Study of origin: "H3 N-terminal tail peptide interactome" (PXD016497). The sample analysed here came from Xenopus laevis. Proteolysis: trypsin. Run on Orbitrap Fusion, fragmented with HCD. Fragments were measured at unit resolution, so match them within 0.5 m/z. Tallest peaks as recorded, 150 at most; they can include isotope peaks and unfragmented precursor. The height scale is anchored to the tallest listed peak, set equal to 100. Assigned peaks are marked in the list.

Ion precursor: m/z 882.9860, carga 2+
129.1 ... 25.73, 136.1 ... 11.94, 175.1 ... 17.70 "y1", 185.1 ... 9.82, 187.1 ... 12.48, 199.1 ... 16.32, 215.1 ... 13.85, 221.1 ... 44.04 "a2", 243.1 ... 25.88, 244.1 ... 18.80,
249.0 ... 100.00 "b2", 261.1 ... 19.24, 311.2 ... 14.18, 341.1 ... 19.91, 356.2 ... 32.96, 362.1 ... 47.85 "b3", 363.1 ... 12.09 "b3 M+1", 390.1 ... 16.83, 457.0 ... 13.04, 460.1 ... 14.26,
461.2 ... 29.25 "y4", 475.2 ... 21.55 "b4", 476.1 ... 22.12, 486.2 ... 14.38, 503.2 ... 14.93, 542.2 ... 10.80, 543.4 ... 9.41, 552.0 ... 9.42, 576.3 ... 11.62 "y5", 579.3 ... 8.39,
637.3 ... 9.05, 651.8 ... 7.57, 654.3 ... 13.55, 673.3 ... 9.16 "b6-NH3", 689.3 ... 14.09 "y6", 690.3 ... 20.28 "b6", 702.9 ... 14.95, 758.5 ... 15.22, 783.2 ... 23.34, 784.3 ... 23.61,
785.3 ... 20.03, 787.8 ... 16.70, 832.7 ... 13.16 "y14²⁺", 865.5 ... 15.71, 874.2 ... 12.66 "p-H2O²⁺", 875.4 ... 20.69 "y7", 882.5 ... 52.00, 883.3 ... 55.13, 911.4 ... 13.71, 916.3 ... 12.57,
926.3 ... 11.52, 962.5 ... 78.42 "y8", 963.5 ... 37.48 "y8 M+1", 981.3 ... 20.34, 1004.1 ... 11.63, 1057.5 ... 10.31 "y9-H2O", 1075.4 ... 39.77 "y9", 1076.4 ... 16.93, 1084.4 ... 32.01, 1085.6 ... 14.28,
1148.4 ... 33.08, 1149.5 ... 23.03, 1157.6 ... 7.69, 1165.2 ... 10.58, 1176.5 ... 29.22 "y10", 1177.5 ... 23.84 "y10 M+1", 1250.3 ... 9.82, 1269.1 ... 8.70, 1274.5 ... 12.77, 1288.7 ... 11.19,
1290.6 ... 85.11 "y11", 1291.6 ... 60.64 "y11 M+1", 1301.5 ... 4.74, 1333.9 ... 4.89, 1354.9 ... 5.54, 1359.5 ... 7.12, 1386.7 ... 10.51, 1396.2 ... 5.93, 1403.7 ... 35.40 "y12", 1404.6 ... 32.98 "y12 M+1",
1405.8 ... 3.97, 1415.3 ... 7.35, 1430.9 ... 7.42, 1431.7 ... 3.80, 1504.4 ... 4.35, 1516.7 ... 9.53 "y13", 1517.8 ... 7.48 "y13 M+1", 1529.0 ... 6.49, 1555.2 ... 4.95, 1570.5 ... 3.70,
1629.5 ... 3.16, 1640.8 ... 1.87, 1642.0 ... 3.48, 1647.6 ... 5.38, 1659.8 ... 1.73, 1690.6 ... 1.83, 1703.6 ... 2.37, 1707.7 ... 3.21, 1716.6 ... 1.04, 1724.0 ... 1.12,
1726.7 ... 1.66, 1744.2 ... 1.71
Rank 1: TFILNTISWLDTGKR
Probability: 99%
PTMs: none; Chemical formula: C81H129N21O23; Monoisotopic mass: 1763.9570 Da; Precursor error: +0.2 ppm; Share of listed intensity explained: 46%; Bonds covered: 12 of 14; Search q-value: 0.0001; Taxon: Xenopus laevis; Order taken from the database: T12-K14